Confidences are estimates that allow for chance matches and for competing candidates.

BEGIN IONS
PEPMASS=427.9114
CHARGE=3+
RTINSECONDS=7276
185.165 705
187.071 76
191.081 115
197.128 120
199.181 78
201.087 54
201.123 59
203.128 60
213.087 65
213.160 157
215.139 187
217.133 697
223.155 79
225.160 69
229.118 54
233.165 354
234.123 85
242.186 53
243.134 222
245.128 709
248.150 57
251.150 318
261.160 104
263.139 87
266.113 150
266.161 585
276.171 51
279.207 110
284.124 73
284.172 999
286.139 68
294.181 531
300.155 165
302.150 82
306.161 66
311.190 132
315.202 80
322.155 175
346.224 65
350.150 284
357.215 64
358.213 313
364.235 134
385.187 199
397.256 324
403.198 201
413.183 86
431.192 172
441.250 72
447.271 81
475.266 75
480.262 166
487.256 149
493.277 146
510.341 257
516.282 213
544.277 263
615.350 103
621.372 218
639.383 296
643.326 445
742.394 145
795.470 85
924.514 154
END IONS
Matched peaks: a2 217.133 | b2 245.128 | y2-H2O 266.161 | y2 284.172 | EGV internal 286.139 | IEG internal 300.155 | y5-H2O²⁺ 311.190 | b3 358.213 | LIH internal 364.235 | y3 397.256 | b4 487.256 | ELIH internal 493.277 | y4 510.341 | a5 516.282 | b5 544.277 | y5-H2O 621.372 | y5 639.383 | y7 795.470 | y8 924.514
First choice: PFIEGVELIHK, probability 99%
Formula: C61H96N14O16
Calculated mass: 1280.7129 Da
Precursor error: -0.4 ppm
Matched intensity: 47%
Bond coverage: 8 of 10
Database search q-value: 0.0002
From protein: Protein GrpE (grpE, Q8KCD7)
Location: 118-128
Protein's organism: Chlorobaculum tepidum
Stretches of unproven order: P1-F2, H10-K11

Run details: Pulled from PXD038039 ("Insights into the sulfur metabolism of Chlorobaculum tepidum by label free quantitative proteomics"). Derived from Chlorobaculum tepidum TLS. Conditions of this sample: material: whole cell lysate; time: 20 hours post incubation. Enzyme used for proteolysis: trypsin. Fragmented using HCD.